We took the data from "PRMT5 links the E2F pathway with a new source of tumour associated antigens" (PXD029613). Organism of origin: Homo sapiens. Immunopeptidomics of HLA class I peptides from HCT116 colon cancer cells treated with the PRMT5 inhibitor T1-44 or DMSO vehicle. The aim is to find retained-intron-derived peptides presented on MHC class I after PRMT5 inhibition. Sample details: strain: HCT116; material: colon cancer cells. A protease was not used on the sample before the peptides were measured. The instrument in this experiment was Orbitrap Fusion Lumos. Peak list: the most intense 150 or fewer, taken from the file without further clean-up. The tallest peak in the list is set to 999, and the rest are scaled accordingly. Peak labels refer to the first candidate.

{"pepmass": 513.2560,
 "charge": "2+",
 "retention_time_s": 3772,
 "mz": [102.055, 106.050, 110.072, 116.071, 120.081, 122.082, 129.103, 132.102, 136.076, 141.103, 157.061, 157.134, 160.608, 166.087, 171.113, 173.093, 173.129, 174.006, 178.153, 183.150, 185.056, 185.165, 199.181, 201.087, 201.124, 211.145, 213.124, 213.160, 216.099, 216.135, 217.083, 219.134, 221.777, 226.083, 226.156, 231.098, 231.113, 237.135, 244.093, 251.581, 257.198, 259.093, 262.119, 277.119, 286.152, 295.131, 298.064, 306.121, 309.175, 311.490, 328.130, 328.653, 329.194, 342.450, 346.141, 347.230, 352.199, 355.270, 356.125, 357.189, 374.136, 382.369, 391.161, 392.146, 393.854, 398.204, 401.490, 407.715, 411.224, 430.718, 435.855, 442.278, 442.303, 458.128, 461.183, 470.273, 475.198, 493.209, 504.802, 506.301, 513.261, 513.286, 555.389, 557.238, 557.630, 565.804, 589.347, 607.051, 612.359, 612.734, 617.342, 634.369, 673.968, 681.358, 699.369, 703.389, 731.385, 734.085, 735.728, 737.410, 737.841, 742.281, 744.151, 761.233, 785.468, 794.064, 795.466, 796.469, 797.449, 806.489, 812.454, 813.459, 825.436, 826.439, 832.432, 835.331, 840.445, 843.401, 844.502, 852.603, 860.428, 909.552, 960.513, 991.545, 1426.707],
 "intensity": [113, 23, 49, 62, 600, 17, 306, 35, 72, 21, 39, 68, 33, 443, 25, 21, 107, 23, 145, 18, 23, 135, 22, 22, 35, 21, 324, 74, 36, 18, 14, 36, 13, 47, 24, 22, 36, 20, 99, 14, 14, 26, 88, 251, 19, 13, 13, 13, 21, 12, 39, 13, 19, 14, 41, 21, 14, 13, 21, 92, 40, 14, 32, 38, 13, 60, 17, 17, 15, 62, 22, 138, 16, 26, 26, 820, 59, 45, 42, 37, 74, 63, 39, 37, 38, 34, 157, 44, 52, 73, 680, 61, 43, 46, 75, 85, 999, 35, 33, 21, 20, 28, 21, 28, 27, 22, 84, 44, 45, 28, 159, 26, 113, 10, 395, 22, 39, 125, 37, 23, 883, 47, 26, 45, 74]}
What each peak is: 166.087 -> y1, 295.131 -> y2, 286.152 -> b2, 357.189 -> b3, 470.273 -> b4, 617.342 -> b5, 309.175 -> b5++, 731.385 -> b6, 860.428 -> b7, 430.718 -> b7++, 277.119 -> y2-H2O, 391.161 -> y3-H2O, 392.146 -> y3-NH3, 843.401 -> b7-NH3, 329.194 -> a3, 442.278 -> a4, 589.347 -> a5, 703.389 -> a6, 832.432 -> a7, 513.261 -> p++, 173.093 -> EA-CO internal, 201.087 -> EA internal, 216.099 -> NE-CO internal, 226.083 -> NE-H2O internal, 244.093 -> NE internal, 262.119 -> FN internal, 102.055 -> imm E, 120.081 -> imm F
Match: REALFNEF
Match probability: 99%
Modified residues: none
Chemical formula: C47H68N12O14
Error: -0.3 ppm
Protein: Transcription elongation regulator 1 (TCERG1, O14776)
Organism: Homo sapiens
Neutral mass: 1024.497 Da
Order taken from the database: R1-E2